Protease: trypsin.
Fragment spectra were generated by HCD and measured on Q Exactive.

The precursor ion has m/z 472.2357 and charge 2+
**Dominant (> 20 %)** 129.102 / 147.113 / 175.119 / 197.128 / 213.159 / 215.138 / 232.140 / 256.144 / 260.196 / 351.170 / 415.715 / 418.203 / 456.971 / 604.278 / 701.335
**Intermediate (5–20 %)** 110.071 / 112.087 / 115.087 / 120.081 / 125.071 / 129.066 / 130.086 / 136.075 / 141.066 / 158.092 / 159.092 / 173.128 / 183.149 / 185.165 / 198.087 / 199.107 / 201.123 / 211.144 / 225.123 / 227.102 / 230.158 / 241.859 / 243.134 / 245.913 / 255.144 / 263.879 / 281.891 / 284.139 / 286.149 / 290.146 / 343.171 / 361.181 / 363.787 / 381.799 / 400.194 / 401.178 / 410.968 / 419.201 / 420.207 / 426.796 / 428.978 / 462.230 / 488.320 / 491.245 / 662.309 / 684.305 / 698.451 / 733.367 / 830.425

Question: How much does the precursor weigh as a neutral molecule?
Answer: First m/z − 1.00728, then × 2: 942.457 Da.

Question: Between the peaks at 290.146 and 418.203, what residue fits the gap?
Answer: Difference 128.057, in line with glutamine (Q) (residue mass 128.059).

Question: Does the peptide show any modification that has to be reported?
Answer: No, there is none to report.

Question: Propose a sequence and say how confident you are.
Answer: ELPWQDR
Probability correct: 0.99

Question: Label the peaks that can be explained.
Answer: [(701.335, "y5+"), (604.278, "y4+"), (215.138, "a2+"), (351.170, "y5++"), (175.119, "y1+"), (418.203, "y3+"), (256.144, "PW-CO internal"), (284.139, "PW internal"), (158.092, "y1-NH3+"), (290.146, "y2+"), (112.087, "R-NH3 immonium"), (243.134, "b2+"), (225.123, "b2-H2O+"), (183.149, "LP-CO internal"), (684.305, "y5-NH3+"), (159.092, "W immonium"), (400.194, "y3-H2O+"), (401.178, "y3-NH3+"), (211.144, "LP internal")]

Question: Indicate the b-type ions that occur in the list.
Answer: b2.